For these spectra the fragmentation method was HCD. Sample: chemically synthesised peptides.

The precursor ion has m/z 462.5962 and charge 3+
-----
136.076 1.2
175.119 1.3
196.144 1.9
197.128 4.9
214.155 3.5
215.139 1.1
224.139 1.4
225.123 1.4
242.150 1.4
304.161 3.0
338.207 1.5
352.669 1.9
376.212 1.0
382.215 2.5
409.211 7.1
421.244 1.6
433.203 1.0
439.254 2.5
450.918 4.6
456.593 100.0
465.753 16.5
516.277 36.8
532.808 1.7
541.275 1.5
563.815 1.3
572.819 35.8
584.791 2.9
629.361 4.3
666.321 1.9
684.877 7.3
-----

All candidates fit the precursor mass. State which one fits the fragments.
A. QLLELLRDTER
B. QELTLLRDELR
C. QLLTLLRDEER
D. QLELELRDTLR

Answer: C

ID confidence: 0.99
Fragment matches:
mz,ion
175.12,y1
197.13,internal LT-H2O
214.16,a2
215.14,internal LT
224.14,b2-H2O
225.12,b2-NH3
242.15,b2
304.16,y2
338.21,b3-NH3
352.67,y5++
382.22,y9+++
409.21,y6++
433.20,y3
439.25,b4-NH3
456.59,precursor-H2O+++
465.75,y7++
516.28,y8++
532.81,b9-H2O++
563.82,y9-H2O++
572.82,y9++
629.36,y10++